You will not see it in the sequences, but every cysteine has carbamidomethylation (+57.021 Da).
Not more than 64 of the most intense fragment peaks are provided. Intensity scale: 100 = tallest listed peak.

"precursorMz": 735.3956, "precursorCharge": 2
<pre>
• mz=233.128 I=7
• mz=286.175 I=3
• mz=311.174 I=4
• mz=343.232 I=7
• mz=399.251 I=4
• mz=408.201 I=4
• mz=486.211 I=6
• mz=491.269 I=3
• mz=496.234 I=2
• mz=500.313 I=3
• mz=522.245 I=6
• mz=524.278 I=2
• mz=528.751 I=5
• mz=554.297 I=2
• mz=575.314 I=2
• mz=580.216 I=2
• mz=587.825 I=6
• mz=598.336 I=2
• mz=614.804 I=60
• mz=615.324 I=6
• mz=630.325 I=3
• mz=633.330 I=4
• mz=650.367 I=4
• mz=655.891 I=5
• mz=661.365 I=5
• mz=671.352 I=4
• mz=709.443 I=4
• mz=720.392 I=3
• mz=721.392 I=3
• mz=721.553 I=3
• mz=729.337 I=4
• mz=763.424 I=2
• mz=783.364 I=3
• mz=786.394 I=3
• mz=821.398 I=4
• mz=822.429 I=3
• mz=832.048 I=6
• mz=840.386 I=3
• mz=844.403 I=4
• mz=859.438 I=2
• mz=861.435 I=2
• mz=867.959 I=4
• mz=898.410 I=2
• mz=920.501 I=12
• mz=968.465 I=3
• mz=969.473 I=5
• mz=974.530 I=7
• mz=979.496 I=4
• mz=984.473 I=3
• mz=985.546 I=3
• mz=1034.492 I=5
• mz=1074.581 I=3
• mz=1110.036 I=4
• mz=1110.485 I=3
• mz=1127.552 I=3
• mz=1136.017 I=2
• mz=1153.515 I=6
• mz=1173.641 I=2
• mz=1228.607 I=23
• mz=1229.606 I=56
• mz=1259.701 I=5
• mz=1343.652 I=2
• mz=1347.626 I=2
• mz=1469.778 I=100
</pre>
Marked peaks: y_3 343.232, y_8 968.465, y_10 1228.607, y_10++ 614.804, y_11++ 671.352, b_6 763.424, b_9 1127.552, parent 1469.778, internal NPV 311.174
Hits:
- KIPYFNYSNPVK (0.90)
PTMs: none; Monoisotopic mass: 1468.7715 Da; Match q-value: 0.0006
Apparently also in the isolation window: VTNNKNESFPGVTVTLSGTNK [z=3] - y_7 720.392, y_9 920.501, b_9 1034.492, y_12 1173.641

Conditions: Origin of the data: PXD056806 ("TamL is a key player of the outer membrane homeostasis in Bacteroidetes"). Source species: Flavobacterium johnsoniae. Experimental condition: medium: CYE medium. The proteins underwent trypsin digestion. Instrument: timsTOF Pro.